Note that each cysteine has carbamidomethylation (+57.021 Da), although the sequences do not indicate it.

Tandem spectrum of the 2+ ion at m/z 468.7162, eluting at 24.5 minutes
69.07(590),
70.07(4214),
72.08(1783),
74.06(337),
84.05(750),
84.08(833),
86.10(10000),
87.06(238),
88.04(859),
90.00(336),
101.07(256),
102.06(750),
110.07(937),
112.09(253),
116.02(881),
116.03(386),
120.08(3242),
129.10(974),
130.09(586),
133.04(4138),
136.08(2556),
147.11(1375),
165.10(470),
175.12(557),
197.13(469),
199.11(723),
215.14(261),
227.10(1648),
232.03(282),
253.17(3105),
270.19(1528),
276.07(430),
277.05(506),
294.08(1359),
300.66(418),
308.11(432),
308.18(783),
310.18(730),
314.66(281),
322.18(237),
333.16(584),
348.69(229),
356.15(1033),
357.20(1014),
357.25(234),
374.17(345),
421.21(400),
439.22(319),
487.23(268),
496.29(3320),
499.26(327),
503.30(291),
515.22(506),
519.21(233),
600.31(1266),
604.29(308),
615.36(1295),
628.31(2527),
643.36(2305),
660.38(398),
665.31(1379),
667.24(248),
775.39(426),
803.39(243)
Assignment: LRPEFCD
Reliability: 0.80
Observed mass: 935.418 Da
What each peak is:
* 70.07 = immonium P
* 84.05 = immonium E-H2O
* 86.10 = immonium L/I
* 88.04 = immonium D
* 102.06 = immonium E
* 112.09 = immonium R-NH3
* 116.03 = y1-H2O
* 120.08 = immonium F
* 133.04 = immonium C(cam)
* 199.11 = internal PE-CO
* 227.10 = internal PE
* 253.17 = b2-NH3
* 270.19 = b2
* 276.07 = y2-H2O
* 294.08 = y2
* 308.11 = internal FC
* 322.18 = b5 2+
* 374.17 = internal PEF
* 496.29 = b4
* 615.36 = a5
* 643.36 = b5
* 667.24 = y5
* 775.39 = a6
* 803.39 = b6

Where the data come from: The proteins underwent trypsin digestion. Fragmentation = HCD.